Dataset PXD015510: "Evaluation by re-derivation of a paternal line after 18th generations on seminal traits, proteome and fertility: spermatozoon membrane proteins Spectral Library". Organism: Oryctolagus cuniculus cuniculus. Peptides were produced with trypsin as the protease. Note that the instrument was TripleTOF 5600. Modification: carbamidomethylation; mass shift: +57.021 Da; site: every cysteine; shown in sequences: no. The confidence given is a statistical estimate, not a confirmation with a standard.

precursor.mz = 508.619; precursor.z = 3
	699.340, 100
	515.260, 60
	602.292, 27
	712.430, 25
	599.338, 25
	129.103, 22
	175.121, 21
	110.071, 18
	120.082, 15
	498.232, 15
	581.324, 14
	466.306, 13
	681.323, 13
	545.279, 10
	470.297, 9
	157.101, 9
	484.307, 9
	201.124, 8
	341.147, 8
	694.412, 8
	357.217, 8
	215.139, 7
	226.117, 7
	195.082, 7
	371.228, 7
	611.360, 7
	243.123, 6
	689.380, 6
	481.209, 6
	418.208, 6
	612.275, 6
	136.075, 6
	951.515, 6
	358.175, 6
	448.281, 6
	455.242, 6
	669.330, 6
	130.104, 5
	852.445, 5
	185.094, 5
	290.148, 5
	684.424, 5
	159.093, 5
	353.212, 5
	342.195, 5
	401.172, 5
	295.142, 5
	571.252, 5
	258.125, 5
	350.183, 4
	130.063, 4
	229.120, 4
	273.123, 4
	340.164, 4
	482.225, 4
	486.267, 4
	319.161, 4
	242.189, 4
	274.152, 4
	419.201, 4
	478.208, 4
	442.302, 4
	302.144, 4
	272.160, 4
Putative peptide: ELKIDIIPSPQDR (50%); or ELKLDIIPSPQDR (50%)
Precursor neutral mass: 1522.835 Da
Peak labels (first sequence): 175.121 [y(1)], 185.094 [int. PS], 201.124 [int. ID-CO], 215.139 [a(2)], 229.120 [int. ID], 242.189 [int. LK], 273.123 [y(2)-NH3], 290.148 [y(2)], 341.147 [int. PQD], 350.183 [y(6)++], 353.212 [b(3)-H2O], 357.217 [int. KID], 371.228 [b(3)], 401.172 [y(3)-NH3], 418.208 [y(3)], 466.306 [b(4)-H2O], 470.297 [int. LKID], 484.307 [b(4)], 498.232 [y(4)-NH3], 515.260 [y(4)], 581.324 [b(5)-H2O], 599.338 [b(5)], 602.292 [y(5)], 681.323 [y(6)-H2O], 689.380 [y(12)-NH3++], 694.412 [b(6)-H2O], 699.340 [y(6)], 712.430 [b(6)]